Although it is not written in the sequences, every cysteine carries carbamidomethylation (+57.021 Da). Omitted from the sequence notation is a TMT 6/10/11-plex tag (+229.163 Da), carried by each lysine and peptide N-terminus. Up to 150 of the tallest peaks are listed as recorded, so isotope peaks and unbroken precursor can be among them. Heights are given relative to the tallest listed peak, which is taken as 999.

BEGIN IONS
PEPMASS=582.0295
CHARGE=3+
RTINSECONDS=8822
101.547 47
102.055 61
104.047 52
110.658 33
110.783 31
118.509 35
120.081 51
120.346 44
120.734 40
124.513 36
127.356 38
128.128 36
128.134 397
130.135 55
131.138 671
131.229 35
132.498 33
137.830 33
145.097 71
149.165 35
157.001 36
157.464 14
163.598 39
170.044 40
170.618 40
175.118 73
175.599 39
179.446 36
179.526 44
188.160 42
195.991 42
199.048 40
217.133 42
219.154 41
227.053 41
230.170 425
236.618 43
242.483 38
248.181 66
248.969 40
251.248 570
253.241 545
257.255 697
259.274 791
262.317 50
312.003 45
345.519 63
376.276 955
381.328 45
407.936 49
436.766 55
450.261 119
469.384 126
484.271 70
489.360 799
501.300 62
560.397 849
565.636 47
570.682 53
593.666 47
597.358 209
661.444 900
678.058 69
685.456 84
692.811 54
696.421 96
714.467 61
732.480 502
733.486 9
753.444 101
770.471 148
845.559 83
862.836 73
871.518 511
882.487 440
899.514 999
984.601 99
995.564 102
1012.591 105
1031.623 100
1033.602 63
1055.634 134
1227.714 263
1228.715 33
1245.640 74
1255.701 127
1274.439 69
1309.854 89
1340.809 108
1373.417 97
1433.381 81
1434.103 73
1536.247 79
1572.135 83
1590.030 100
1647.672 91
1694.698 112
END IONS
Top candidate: RDLVGELATAIK
Match confidence: firm, 99%
Modifications: only the fixed ones
Elemental formula: C72[13C]8H140N18[15N]2O22
Precursor error: +0.4 ppm
Cleavages seen: 9 of 11
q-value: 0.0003
Organism: Mytilus galloprovincialis
Measured neutral mass: 1743.067 Da
Labelled peaks: 899.514 [b6+], 376.276 [y1+], 661.444 [y4+], 560.397 [y3+], 489.360 [y2+], 131.138 [reporter ion], 871.518 [a6+], 732.480 [y5+], 882.487 [b6-NH3+], 230.170 [intact tag], 128.134 [reporter ion], 597.358 [b3-NH3+], 770.471 [b5+], 450.261 [b6++], 1012.591 [b7+], 995.564 [b7-NH3+], 753.444 [b5-NH3+], 1031.623 [y8+], 984.601 [a7+], 696.421 [b4-NH3+], 845.559 [y6+], 484.271 [b2-NH3+], 501.300 [b2+], 714.467 [y5-H2O+], 102.055 [imm E], 130.135 [reporter ion], 128.128 [reporter ion], 733.486 [y5+ isotope]

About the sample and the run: Taxon: Mytilus galloprovincialis. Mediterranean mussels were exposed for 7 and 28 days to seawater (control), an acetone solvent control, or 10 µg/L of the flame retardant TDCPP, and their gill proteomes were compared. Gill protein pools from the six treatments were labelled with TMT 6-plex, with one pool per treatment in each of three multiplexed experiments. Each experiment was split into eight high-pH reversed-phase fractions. Protease for the digest: trypsin. The data come from LTQ Orbitrap Elite.